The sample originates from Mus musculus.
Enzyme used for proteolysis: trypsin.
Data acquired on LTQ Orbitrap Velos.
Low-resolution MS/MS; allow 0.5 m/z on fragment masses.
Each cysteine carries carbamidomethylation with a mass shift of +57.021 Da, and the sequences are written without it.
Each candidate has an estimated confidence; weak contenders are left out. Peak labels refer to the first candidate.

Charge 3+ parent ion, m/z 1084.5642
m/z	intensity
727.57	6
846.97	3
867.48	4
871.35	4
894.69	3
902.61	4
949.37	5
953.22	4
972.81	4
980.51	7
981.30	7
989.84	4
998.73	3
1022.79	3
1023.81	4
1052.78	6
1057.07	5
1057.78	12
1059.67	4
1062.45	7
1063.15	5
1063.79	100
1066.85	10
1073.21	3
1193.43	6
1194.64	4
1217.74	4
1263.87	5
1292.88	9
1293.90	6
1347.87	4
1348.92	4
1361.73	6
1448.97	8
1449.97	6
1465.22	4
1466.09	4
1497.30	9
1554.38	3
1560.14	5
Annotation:
727.57: y7
1347.87: y12
1560.14: y14 +PD
1193.43: y22^2+
1292.88: b12
1448.97: b14 +GV
953.22: b18^2+
1063.79: b10-17
1052.78: a10
1293.90: b12 iso1
1449.97: b14 iso1
Best match: SVVLMSHLGRPDGVPM[Oxidation]PDKYSLEPVAAELK (prob. 90%)
Mods: oxidation on M16 | Error: -0.7 ppm | Bond coverage: 6 of 29 | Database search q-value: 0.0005 | Protein: Phosphoglycerate kinase 1 (Pgk1, P09411) | Observed mass: 3250.671 Da | Stretches of unproven order: S1-L8, G9-D12, G13-V14, P15-M16, P17-D18, K19-E23, P24-K30